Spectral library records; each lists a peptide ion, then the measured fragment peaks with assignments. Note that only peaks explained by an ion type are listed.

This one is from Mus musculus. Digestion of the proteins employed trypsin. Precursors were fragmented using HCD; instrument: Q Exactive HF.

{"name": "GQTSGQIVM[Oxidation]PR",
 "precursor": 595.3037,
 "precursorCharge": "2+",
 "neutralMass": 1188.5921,
 "moz": [101.071, 158.092, 161.092, 169.061, 171.077, 175.119, 186.087, 189.087, 255.145, 269.124, 270.109, 272.172, 273.119, 287.135, 355.209, 356.156, 374.168, 419.207, 454.277, 518.276, 567.362, 631.360, 695.420, 752.442, 759.418, 799.413, 816.439, 839.473, 903.472, 940.521, 1004.520],
 "i": [14, 7, 8, 47, 11, 13, 100, 10, 7, 10, 13, 74, 7, 21, 9, 13, 8, 36, 18, 62, 23, 45, 12, 34, 19, 5, 48, 38, 52, 42, 48],
 "ann": ["Imm-Q", "a(2)", "internal TS-CO", "b(2)-NH3", "internal TS-H2O", "y(1)", "b(2)", "internal TS", "y(2)-NH3", "b(3)-H2O", "b(3)-NH3", "y(2)", "internal SGQ", "b(3)", "y(3)-CH4SO", "b(4)-H2O", "b(4)", "y(3)", "y(4)-CH4SO", "y(4)", "y(5)-CH4SO", "y(5)", "y(6)-CH4SO", "y(7)-CH4SO", "y(6)", "y(7)-NH3", "y(7)", "y(8)-CH4SO", "y(8)", "y(9)-CH4SO", "y(9)"]}
Confidence: 99%

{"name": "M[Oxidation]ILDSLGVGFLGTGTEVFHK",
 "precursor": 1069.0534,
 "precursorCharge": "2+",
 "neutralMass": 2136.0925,
 "moz": [110.072, 120.081, 129.102, 147.113, 197.129, 233.132, 242.114, 260.124, 261.127, 266.162, 284.172, 285.135, 298.140, 310.212, 316.150, 374.211, 425.239, 431.240, 489.238, 530.307, 558.259, 576.270, 661.359, 671.346, 682.377, 689.354, 746.374, 781.443, 817.420, 845.443, 918.470, 975.490, 1037.053, 1088.574, 1235.643, 1274.653, 1292.665, 1391.734, 1448.754, 1561.839, 1648.870, 1763.897],
 "i": [15, 12, 14, 9, 12, 100, 9, 8, 93, 12, 28, 11, 11, 9, 14, 72, 12, 32, 42, 20, 23, 32, 8, 11, 9, 8, 15, 9, 20, 11, 13, 58, 10, 33, 18, 10, 89, 13, 55, 13, 13, 11],
 "ann": ["Imm-H", "Imm-F", "y(1)-H2O", "y(1)", "b(2)-CH4SO", "a(2)", "internal TGT-H2O", "internal TGT", "b(2)", "y(2)-H2O", "y(2)", "internal FH", "internal LDS-H2O", "b(3)-CH4SO", "internal LDS", "b(3)", "b(4)-CH4SO", "y(3)", "b(4)", "y(4)", "b(5)-H2O", "b(5)", "a(6)", "b(6)-H2O", "b(7)-CH4SO", "b(6)", "b(7)", "b(8)-CH4SO", "y(7)", "b(8)", "y(8)", "y(9)", "parent-CH4SO 2+", "y(10)", "y(11)", "y(12)-H2O", "y(12)", "y(13)", "y(14)", "y(15)", "y(16)", "y(17)"]}
Confidence: 99%

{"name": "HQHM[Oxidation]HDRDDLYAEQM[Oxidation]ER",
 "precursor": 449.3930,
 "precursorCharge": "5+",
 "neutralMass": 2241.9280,
 "moz": [101.071, 102.056, 110.072, 136.076, 175.119, 201.088, 266.126, 281.127, 286.152, 304.162, 385.174, 387.199, 396.825, 434.524, 451.198, 488.875, 489.210, 512.554, 515.259, 562.232, 579.258, 594.734, 651.276, 732.808, 768.327],
 "i": [12, 32, 17, 100, 22, 6, 8, 4, 8, 23, 6, 15, 63, 16, 21, 4, 5, 5, 7, 8, 5, 40, 67, 33, 10],
 "ann": ["Imm-Q", "Imm-E", "Imm-H", "Imm-Y", "y(1)", "internal AE", "b(2)", "y(4)-H2O 2+", "y(2)-H2O", "y(2)", "b(3)-H2O", "y(3)-CH4SO", "b(9) 3+", "b(10) 3+", "y(3)", "b(11) 3+", "b(11) 3+ 13C", "b(12) 3+", "y(4)-CH4SO", "y(4)-NH3", "y(4)", "b(9) 2+", "b(10) 2+", "b(11) 2+", "b(12) 2+"]}
Confidence: 99%